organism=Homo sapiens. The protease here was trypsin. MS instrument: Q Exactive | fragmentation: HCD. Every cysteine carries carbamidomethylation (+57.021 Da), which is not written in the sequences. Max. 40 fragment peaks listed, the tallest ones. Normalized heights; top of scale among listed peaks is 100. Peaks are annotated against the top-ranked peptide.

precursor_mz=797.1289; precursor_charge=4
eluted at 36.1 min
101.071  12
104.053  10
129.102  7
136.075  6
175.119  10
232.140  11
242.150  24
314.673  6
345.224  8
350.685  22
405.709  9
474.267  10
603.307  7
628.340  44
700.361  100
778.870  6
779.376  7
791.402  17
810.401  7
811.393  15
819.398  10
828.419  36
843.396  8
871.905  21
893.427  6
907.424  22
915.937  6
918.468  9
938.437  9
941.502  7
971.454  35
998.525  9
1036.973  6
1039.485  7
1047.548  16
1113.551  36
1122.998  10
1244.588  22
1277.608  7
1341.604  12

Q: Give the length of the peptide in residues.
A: It contains 29 residues.

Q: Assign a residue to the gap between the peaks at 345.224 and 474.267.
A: Between the peaks lies a gap of 129.043, matching glutamate (E), for which the residue mass is 129.043.

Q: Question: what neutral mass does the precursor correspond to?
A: Mass (neutral) 3184.486 Da, computed as (m/z − 1.00728) × 4.

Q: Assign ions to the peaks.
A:
101.071 → Q immonium
104.053 → M immonium
136.075 → Y immonium
175.119 → y1
232.140 → y2
242.150 → b2
345.224 → y3
350.685 → y6++
405.709 → y7-H2O++
474.267 → y4
603.307 → y5
700.361 → y6
778.870 → b14++
779.376 → b14++ isotope
810.401 → y7-H2O
811.393 → y7-NH3
828.419 → y7
843.396 → b15++
871.905 → b16++
907.424 → b17++
941.502 → y8
971.454 → b18++
998.525 → y9
1036.973 → b19++
1113.551 → y10
1122.998 → b21++
1244.588 → y11

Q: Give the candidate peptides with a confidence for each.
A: IQLGKDNQHQGSYSEGAQMN(deam)GIQPEEIGR 0.99

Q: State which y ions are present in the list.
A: y1, y2, y3, y4, y5, y6, y7, y8, y9, y10 and y11.